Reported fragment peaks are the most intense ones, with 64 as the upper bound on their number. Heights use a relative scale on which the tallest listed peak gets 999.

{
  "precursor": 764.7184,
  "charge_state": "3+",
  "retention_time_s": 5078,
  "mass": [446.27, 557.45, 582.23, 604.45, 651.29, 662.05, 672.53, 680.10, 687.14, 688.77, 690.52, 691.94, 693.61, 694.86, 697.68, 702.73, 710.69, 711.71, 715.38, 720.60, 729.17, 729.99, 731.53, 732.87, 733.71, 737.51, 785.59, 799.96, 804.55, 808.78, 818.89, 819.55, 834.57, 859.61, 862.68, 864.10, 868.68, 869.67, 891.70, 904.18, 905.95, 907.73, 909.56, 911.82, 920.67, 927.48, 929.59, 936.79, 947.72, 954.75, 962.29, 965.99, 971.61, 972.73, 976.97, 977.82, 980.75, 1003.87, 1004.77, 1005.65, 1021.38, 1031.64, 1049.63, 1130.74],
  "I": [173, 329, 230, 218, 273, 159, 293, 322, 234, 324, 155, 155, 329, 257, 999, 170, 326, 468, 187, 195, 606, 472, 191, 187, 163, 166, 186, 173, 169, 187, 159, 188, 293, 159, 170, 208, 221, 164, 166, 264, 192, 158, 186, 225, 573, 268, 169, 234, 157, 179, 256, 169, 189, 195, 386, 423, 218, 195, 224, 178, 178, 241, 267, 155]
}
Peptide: TTHIQLEFC[Carbamidomethyl]IETFDPNAKK (prob. 99%)
Elemental formula: C102H158N26O32S | Mass error: +3.4 ppm | Intensity explained: 27% | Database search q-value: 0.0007 | Precursor neutral mass: 2291.133 Da | Stretches of unproven order: I4-L6, E7-F8, P15-K19
Peaks accounted for:
y5 557.45
y10^2 582.23
y11^2 662.05
y6 672.53
b11^2 687.14
y17^3 697.68
b12^2 737.51
y13^2 799.96
y7 819.55
b14^2 868.68
y8 or y15^2 920.67
y16^2 976.97
y9 1049.63
b9 1130.74

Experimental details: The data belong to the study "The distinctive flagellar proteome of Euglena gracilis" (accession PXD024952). The biological material was derived from Euglena gracilis. Sample details: strain: Z1; medium: Hutner's medium; material: flagellar fraction. Proteins were digested with trypsin. For these measurements the instrument was LTQ Orbitrap Velos and fragmentation was done by CID. Expect fragment mass errors of up to 0.5 m/z.